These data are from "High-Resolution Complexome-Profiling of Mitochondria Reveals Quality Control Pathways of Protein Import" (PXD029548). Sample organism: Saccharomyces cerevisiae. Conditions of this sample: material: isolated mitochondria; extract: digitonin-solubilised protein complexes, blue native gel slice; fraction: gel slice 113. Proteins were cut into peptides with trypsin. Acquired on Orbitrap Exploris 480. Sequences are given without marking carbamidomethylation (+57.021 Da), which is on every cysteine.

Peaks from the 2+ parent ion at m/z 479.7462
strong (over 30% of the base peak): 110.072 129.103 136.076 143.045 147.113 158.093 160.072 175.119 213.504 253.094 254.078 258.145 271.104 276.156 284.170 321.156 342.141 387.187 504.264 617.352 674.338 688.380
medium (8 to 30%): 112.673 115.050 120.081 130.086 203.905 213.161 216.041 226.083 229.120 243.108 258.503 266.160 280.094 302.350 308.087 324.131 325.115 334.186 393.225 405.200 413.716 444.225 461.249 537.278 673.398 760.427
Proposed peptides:
* (+27.99)-NQAIVEEK [80%]
Observed mass: 957.478 Da
Assigned peaks:
a1: 115.050
y1-H2O: 129.103
y1-NH3: 130.086
b1: 143.045
y1: 147.113
int(IV): 213.161
int(VE): 229.120
a2: 243.108
b2-H2O: 253.094
b2-NH3: 254.078
y2-H2O: 258.145
b2: 271.104
y2: 276.156
b3-H2O: 324.131
b3-NH3: 325.115
b3: 342.141
y3-H2O: 387.187
y3: 405.200
y4: 504.264
y5: 617.352
y6: 688.380